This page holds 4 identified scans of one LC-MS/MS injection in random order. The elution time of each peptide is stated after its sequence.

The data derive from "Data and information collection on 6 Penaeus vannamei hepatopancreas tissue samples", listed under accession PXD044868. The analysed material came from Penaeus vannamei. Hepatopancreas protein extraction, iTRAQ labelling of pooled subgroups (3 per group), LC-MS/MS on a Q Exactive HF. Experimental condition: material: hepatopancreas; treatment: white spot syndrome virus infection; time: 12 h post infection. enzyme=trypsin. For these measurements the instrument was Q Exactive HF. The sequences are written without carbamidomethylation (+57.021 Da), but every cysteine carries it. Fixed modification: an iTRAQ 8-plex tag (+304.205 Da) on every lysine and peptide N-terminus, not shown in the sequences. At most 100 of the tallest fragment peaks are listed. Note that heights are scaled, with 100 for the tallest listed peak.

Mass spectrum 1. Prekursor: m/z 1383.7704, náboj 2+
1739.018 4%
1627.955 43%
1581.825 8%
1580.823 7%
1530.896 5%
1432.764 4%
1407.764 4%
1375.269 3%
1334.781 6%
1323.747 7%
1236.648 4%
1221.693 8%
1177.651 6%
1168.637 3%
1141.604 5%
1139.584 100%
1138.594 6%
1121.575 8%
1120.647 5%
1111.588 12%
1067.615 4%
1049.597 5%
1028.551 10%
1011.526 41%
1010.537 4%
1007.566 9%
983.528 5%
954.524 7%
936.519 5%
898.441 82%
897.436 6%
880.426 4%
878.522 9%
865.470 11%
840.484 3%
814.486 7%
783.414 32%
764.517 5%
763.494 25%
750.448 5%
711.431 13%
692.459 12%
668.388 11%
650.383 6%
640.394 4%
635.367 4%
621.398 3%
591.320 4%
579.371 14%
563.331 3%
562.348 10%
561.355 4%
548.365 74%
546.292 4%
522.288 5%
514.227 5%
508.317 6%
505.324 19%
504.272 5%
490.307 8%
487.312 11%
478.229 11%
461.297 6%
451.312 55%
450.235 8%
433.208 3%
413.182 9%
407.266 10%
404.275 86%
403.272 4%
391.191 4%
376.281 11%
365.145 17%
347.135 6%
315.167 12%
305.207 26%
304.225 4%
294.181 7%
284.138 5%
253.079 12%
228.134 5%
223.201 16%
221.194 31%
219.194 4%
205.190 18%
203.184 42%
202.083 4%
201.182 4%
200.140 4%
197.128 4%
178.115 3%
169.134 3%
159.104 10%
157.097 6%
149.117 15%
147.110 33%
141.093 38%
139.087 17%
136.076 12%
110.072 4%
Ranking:
  VTYDDIQPPVLTIEDALQK [99%]
Peak assignments: 136.076 immonium Y; 169.134 int PV-CO; 197.128 int PV; 294.181 int PPV; 376.281 a1; 404.275 b1; 407.266 int PPVL; 451.312 y1; 487.312 b2-H2O; 505.324 b2; 562.348 y2-NH3; 579.371 y2; 621.398 int PPVLTI; 640.394 a3; 650.383 b3-H2O; 668.388 b3; 692.459 y3; 763.494 y4; 783.414 b4; 814.486 y12 2+; 878.522 y5; 880.426 b5-H2O; 898.441 b5; 983.528 a6; 1007.566 y6; 1011.526 b6; 1111.588 a7; 1120.647 y7; 1121.575 b7-H2O; 1139.584 b7; 1221.693 y8; 1236.648 b8; 1334.781 y9; 1375.269 parent-NH3 2+; 1432.764 b10; 1530.896 y11; 1627.955 y12
Recorded at 55.1 min

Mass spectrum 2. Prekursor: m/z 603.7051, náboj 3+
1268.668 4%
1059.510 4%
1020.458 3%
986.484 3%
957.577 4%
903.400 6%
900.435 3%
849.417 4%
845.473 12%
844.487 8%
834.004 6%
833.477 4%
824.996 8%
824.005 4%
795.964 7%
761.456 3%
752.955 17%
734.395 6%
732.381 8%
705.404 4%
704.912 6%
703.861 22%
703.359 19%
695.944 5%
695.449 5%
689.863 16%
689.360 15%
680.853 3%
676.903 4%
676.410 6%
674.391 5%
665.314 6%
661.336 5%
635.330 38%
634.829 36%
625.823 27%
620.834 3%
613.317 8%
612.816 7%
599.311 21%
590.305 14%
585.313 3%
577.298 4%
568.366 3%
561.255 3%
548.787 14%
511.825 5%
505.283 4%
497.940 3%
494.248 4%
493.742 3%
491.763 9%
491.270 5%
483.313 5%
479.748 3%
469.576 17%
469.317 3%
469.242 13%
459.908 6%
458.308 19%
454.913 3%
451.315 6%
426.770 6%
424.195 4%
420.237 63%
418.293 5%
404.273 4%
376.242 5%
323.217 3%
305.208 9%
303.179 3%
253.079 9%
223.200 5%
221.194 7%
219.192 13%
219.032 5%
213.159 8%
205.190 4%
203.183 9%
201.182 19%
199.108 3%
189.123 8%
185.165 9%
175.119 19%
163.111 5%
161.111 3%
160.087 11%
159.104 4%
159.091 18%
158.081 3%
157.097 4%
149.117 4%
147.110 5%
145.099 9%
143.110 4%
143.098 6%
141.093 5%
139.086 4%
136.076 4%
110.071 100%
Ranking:
  DKLGITDGLIR [99%]
Peak assignments: 175.119 y1; 420.237 b1; 426.770 b2 2+; 458.308 y4; 483.313 b3 2+; 511.825 b4 2+; 568.366 b5 2+; 674.391 y6; 676.410 b7 2+; 695.449 y10 2+; 704.912 b8 2+; 752.955 b9-NH3 2+; 761.456 b9 2+; 844.487 y8; 957.577 y9
Recorded at 39.3 min

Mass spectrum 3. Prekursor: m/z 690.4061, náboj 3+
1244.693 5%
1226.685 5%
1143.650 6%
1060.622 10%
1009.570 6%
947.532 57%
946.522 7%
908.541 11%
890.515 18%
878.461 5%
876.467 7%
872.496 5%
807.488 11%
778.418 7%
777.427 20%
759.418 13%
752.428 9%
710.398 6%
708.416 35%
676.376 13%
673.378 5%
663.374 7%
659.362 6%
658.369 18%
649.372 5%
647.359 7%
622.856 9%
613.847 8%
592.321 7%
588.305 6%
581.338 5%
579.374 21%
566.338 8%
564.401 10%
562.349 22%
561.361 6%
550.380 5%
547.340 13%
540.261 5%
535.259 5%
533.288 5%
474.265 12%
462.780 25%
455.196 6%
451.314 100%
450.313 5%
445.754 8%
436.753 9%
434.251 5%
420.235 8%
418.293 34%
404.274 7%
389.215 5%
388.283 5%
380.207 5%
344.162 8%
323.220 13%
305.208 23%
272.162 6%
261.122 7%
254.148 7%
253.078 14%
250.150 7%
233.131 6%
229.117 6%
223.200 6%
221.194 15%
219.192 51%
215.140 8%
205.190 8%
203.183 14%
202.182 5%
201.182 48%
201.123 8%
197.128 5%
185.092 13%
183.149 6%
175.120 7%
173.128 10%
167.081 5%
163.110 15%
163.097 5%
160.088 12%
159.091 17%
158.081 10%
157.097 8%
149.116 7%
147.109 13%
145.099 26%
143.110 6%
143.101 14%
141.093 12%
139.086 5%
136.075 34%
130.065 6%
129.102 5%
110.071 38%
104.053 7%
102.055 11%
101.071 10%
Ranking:
  LEETLGLTTVEQK [99%]
Peak assignments: 101.071 immonium Q; 102.055 immonium E; 254.148 int TLG-H2O; 272.162 int TLG; 418.293 b1; 451.314 y1; 547.340 b2; 561.361 y2-H2O; 562.349 y2-NH3; 579.374 y2; 581.338 y8-H2O 2+; 658.369 b3-H2O; 676.376 b3; 708.416 y3; 759.418 b4-H2O; 777.427 b4; 807.488 y4; 872.496 b5-H2O; 890.515 b5; 908.541 y5; 947.532 b6; 1009.570 y6; 1060.622 b7; 1143.650 b8-H2O; 1244.693 b9-H2O
Recorded at 47.7 min

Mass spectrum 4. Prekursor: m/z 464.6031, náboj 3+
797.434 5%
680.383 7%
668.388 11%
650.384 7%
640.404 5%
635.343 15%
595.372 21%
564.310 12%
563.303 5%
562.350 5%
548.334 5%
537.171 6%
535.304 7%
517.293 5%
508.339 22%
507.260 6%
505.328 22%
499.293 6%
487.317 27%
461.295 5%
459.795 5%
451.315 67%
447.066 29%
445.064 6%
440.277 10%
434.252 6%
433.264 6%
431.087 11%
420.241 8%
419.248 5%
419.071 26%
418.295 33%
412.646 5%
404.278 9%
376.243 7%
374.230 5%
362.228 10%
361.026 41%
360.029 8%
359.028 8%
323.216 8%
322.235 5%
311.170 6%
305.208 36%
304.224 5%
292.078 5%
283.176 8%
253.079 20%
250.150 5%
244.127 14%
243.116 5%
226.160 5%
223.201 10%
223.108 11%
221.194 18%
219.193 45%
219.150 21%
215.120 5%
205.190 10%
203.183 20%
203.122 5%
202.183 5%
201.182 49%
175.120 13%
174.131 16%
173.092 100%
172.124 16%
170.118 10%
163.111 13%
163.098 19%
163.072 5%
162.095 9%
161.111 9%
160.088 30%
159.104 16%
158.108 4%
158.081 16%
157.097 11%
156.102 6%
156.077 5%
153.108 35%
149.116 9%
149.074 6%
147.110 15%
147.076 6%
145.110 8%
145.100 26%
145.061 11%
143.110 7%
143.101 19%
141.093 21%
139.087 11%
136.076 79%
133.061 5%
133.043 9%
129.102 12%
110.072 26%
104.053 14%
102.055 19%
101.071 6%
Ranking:
  LSYESGK [98%]
Peak assignments: 102.055 immonium E; 136.076 immonium Y; 226.160 y1 2+; 418.295 b1; 451.315 y1; 487.317 b2-H2O; 505.328 b2; 508.339 y2; 595.372 y3; 640.404 a3; 650.384 b3-H2O; 668.388 b3; 797.434 b4
Recorded at 27.0 min